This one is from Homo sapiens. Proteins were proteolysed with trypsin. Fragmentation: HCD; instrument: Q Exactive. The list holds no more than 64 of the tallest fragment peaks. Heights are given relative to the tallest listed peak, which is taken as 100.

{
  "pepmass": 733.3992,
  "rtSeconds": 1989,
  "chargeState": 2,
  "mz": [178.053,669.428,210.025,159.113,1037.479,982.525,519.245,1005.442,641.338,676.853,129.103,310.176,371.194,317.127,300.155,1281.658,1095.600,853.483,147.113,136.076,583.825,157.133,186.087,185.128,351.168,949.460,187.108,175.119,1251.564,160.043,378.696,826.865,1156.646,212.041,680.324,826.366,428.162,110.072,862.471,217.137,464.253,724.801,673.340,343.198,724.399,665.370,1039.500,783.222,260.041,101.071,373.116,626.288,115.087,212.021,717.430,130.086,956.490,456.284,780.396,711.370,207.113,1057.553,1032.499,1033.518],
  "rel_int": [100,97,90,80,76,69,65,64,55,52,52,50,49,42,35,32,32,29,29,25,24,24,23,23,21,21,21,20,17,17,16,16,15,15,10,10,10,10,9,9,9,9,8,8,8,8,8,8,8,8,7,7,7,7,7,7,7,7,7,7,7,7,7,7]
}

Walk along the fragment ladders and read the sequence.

Neutral precursor mass: 1464.784 Da, from m/z 733.3992 at charge 2+.

y ladder from the C-terminus, baseline water + proton = 19.018:
y1 147.113: +128.095 = K
y2 310.176: +163.063 = Y
y? 853.483: +543.307 = a gap that this step does not resolve
y? 982.525: +129.042 = E
y? 1095.600: +113.075 = L/I
y? 1281.658: +186.058 = a gap, perhaps A + D, or E + G
Gap between the last y ion and the whole peptide (MH+): 184.13 = a gap, perhaps A + L/I

b ladder from the N-terminus, baseline proton = 1.007:
b2 185.128: +184.121 = a gap, perhaps A + L/I
b3 300.155: +115.027 = D
b4 371.194: +71.039 = A
b? 956.490: +585.296 = a gap that this step does not resolve
b? 1057.553: +101.063 = T
MH+ less water exceeds the last b ion by 390.23, corresponding to a gap that this step does not resolve

The complement of y 853.483 lies 343.17 from b 956.490: a gap that this step does not resolve
The complement of y 310.176 lies 99.07 from b 1057.553: V

These singly charged ions give only part of the sequence: <gap 184.121>DALE<gap 343.17>TVYK. Read L as L or I.

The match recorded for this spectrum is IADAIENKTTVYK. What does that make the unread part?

IA weighs 184.121, for the gap of 184.121.
NKT weighs 343.186, for the gap of 343.17.
Calculated mass 1464.782 Da; observed 1464.784 Da.

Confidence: secure
Assigned peaks: 982.525: y8, 641.338: y11++, 676.853: y12++, 129.103: y1-H2O, 310.176: y2, 371.194: b4, 300.155: b3, 1281.658: y11, 1095.600: y9, 853.483: y7, 147.113: y1, 136.076: immonium Y, 583.825: y10++, 157.133: a2, 185.128: b2, 343.198: a4, 724.399: prec-H2O++, 130.086: y1-NH3, 956.490: b9, 1057.553: b10